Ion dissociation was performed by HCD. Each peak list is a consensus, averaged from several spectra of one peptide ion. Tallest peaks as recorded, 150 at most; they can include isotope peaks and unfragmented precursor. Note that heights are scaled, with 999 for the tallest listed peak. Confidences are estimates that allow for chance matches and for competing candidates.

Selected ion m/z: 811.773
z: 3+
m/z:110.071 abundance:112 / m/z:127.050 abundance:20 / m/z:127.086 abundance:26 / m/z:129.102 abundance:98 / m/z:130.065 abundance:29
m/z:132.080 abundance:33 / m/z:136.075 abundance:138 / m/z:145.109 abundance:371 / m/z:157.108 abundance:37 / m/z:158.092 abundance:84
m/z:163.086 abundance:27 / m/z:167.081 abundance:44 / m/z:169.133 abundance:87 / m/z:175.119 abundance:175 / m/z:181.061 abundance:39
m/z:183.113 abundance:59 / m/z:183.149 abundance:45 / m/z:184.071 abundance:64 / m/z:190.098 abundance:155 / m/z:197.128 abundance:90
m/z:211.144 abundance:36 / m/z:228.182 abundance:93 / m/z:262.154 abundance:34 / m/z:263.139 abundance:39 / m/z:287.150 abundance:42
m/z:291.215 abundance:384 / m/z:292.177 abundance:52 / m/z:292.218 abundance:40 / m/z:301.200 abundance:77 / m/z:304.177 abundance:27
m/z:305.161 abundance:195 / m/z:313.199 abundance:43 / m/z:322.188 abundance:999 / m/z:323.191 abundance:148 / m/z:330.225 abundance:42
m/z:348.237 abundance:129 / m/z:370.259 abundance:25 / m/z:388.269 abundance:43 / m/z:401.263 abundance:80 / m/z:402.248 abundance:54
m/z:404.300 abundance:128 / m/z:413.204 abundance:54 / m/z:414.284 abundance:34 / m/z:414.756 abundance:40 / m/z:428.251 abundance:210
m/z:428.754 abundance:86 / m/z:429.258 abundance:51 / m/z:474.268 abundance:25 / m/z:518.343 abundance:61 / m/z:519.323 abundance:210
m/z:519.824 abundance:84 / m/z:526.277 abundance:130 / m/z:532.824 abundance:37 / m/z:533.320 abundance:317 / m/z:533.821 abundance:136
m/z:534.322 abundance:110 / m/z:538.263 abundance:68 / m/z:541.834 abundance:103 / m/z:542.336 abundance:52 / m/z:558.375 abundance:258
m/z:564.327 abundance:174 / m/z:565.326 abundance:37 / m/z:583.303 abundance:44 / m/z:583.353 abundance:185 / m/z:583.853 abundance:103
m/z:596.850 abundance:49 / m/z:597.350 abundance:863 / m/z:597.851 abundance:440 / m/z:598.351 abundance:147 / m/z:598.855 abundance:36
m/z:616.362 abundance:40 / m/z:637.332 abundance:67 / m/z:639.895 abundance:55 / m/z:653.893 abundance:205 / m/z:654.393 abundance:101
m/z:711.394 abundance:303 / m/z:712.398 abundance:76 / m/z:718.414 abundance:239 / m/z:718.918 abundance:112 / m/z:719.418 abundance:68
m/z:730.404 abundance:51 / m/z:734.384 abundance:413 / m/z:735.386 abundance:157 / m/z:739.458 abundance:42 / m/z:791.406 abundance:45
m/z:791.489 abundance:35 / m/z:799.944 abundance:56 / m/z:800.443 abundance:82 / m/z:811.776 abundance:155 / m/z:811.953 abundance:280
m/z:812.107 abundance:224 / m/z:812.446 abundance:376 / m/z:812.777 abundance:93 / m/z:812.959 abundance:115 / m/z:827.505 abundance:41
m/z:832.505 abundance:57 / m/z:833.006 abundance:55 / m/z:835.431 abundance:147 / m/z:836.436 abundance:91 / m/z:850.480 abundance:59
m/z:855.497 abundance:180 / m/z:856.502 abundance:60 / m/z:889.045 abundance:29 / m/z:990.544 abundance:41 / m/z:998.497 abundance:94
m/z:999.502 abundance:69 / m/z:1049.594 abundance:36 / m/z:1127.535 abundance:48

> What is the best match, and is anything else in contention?
(+144.10)-FYAGK(+144.10)PLQIEYTPVTDFR, 99%

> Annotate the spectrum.
136.075 -> imm Y, 145.109 -> cleaved tag, 157.108 -> y1-H2O, 158.092 -> y1-NH3, 169.133 -> PV-CO internal, 175.119 -> y1, 183.149 -> PL-CO internal, 197.128 -> PV internal, 211.144 -> PL internal, 292.177 -> b1, 304.177 -> y2-H2O, 305.161 -> y2-NH3, 322.188 -> y2, 323.191 -> y2 isotope, 330.225 -> GK(+144.10) internal, 370.259 -> K(+144.10)P internal, 401.263 -> AGK(+144.10) internal, 413.204 -> PVTD internal, 428.251 -> b5^2+, 428.754 -> b5^2+ isotope, 429.258 -> b5^2+ 2nd isotope, 526.277 -> b3, 533.320 -> b7^2+, 533.821 -> b7^2+ isotope, 534.322 -> b7^2+ 2nd isotope, 538.263 -> y4, 564.327 -> YAGK(+144.10) internal, 565.326 -> YAGK(+144.10) internal isotope, 583.303 -> b4, 597.350 -> b8^2+, 597.851 -> b8^2+ isotope, 598.351 -> b8^2+ 2nd isotope, 598.855 -> b8^2+ 3rd isotope, 637.332 -> y5, 653.893 -> b9^2+, 654.393 -> b9^2+ isotope, 718.414 -> b10^2+, 718.918 -> b10^2+ isotope, 719.418 -> b10^2+ 2nd isotope, 734.384 -> y6, 735.386 -> y6 isotope, 799.944 -> b11^2+, 800.443 -> b11^2+ isotope, 811.776 -> p^3+, 812.107 -> p^3+ isotope, 812.446 -> p^3+ 2nd isotope, 812.777 -> p^3+ 3rd isotope, 827.505 -> a5, 835.431 -> y7, 836.436 -> y7 isotope, 855.497 -> b5, 856.502 -> b5 isotope, 990.544 -> b15-NH3^2+, 998.497 -> y8, 999.502 -> y8 isotope, 1127.535 -> y9

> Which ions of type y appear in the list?
y1, y2, y4, y5, y6, y7, y8 and y9.